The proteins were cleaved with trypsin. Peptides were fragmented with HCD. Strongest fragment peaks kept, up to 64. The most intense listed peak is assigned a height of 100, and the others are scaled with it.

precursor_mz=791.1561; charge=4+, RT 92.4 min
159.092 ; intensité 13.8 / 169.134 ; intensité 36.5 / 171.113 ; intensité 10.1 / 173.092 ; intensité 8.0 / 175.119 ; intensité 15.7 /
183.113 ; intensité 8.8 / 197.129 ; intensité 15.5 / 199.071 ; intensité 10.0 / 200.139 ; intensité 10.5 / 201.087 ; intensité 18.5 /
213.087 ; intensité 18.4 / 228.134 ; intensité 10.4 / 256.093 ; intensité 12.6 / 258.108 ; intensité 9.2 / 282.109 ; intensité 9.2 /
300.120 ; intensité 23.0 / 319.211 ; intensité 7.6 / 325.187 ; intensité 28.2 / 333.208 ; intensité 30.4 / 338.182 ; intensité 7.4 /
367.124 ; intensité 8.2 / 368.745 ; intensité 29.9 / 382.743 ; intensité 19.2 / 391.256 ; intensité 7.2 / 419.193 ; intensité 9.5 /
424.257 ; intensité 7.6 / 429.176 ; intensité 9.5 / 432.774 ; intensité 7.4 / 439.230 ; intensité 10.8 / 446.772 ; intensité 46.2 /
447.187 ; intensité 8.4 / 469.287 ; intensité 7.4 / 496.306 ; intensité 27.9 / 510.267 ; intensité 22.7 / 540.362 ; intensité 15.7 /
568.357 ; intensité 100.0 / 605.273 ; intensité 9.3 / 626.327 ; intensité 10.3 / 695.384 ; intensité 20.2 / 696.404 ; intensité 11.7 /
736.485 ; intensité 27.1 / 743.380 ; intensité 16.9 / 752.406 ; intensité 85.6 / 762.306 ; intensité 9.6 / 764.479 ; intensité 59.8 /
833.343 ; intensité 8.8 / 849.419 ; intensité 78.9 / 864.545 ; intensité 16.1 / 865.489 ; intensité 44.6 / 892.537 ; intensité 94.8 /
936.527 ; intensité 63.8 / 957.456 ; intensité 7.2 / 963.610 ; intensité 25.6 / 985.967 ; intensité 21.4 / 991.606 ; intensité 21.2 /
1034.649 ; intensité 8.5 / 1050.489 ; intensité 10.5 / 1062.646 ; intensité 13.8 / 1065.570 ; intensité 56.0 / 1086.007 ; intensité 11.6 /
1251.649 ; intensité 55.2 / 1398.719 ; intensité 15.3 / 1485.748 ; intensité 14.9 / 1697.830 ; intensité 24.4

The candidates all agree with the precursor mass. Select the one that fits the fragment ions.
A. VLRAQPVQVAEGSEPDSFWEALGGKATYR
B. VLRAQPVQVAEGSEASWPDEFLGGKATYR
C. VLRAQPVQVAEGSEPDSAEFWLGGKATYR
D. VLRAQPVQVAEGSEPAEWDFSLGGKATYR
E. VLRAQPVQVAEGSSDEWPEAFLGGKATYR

A
Ion matches (b and y): 29 for A, 22 for B, 25 for C, 22 for D and 20 for E.

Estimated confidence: very strong
Fragment ions: 159.092 (immonium W); 169.134 (internal-PV-CO); 171.113 (internal-VA); 173.092 (internal-AT); 175.119 (y1); 197.129 (internal-PV); 200.139 (internal-KA); 201.087 (internal-AE); 213.087 (internal-PD); 228.134 (internal-VQ); 258.108 (internal-AEG); 282.109 (internal-PDS-H2O); 300.120 (internal-PDS); 325.187 (internal-QPV); 333.208 (b6^2); 338.182 (y2); 382.743 (b7^2); 424.257 (internal-PVQV); 439.230 (y3); 446.772 (b8^2); 447.187 (internal-PDSF); 469.287 (internal-LRAQ); 496.306 (b9^2); 510.267 (y4); 540.362 (a5); 568.357 (b5); 626.327 (y11^2); 695.384 (y6); 736.485 (a7); 743.380 (y13^2); 752.406 (y7); 762.306 (internal-PDSFWE); 764.479 (b7); 849.419 (y15^2); 864.545 (a8); 865.489 (y8); 892.537 (b8); 936.527 (y9); 957.456 (y17^2); 963.610 (a9); 985.967 (y18^2); 991.606 (b9); 1034.649 (a10); 1050.489 (y19^2); 1062.646 (b10); 1065.570 (y10); 1086.007 (y20^2); 1251.649 (y11); 1398.719 (y12); 1485.748 (y13); 1697.830 (y15)